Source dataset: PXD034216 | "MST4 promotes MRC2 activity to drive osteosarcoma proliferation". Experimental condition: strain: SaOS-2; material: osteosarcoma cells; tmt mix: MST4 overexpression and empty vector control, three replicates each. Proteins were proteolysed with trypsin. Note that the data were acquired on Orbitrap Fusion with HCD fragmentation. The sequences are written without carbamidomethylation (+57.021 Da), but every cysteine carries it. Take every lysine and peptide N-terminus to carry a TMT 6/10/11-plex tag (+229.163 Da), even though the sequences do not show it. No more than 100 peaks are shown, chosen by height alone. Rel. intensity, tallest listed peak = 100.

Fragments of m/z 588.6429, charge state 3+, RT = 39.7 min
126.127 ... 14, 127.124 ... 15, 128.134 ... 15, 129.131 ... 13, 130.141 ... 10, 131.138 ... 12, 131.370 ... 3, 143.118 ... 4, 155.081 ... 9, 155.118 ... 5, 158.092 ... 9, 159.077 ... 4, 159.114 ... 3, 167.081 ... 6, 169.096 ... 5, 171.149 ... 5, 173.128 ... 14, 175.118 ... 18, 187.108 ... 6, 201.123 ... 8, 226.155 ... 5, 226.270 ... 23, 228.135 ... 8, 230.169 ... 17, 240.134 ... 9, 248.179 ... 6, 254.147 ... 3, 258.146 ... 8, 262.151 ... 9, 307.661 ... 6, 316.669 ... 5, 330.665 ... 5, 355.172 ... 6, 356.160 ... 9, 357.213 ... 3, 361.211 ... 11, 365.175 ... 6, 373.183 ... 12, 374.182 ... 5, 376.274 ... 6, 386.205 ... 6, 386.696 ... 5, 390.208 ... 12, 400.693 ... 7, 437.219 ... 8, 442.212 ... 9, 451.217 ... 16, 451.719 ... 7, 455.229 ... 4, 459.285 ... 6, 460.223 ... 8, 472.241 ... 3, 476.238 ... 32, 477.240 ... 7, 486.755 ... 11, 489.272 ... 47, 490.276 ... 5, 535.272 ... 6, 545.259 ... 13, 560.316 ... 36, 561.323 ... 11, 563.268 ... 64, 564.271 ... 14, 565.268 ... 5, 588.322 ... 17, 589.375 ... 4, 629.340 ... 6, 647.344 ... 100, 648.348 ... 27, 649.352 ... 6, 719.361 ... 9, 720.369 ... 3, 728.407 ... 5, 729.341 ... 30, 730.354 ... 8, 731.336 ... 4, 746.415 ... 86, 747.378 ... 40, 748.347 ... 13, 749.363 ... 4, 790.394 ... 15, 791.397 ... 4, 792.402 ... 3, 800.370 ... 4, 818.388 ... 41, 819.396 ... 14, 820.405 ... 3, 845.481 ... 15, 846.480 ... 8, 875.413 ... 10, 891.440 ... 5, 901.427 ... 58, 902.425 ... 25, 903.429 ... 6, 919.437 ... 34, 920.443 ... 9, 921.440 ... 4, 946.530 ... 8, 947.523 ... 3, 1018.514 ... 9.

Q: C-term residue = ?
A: Arginine (R).

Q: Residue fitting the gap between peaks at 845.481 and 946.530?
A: Between the peaks lies a gap of 101.049, matching threonine (T), for which the residue mass is 101.048.

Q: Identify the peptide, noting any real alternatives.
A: MDSPSATVVSAVQSR [near certain]

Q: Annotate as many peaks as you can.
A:
- 175.118: y1
- 262.151: y2
- 390.208: y3
- 489.272: y4
- 560.316: y5
- 647.344: y6
- 746.415: y7
- 845.481: y8
- 946.530: y9
- 361.211: b1
- 476.238: b2
- 563.268: b3
- 818.388: b6
- 919.437: b7
- 1018.514: b8
- 158.092: y1-NH3
- 373.183: y3-NH3
- 629.340: y6-H2O
- 728.407: y7-H2O
- 545.259: b3-H2O
- 729.341: b5-H2O
- 800.370: b6-H2O
- 901.427: b7-H2O
- 535.272: a3
- 790.394: a6
- 891.440: a7
- 159.077: SA internal
- 169.096: VS-H2O internal
- 173.128: TV-CO internal
- 187.108: VS internal
- 201.123: TV internal
- 228.135: VQ internal
- 240.134: VSA-H2O internal
- 258.146: VSA internal
- 357.213: VVSA internal
- 386.205: SAVQ internal
- 230.169: whole tag
- 126.127: tag reporter
- 127.124: tag reporter
- 128.134: tag reporter
- 129.131: tag reporter
- 130.141: tag reporter
- 131.138: tag reporter
- 477.240: b2 M+1
- 490.276: y4 M+1
- 561.323: y5 M+1
- 564.271: b3 M+1
- 648.348: y6 M+1
- 649.352: y6 M+2
- 791.397: a6 M+1
- 792.402: a6 M+2
- 819.396: b6 M+1
- 820.405: b6 M+2
- 846.480: y8 M+1
- 902.425: b7-H2O M+1
- 903.429: b7-H2O M+2
- 920.443: b7 M+1
- 921.440: b7 M+2

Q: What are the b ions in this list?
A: b1, b2, b3, b6, b7 and b8.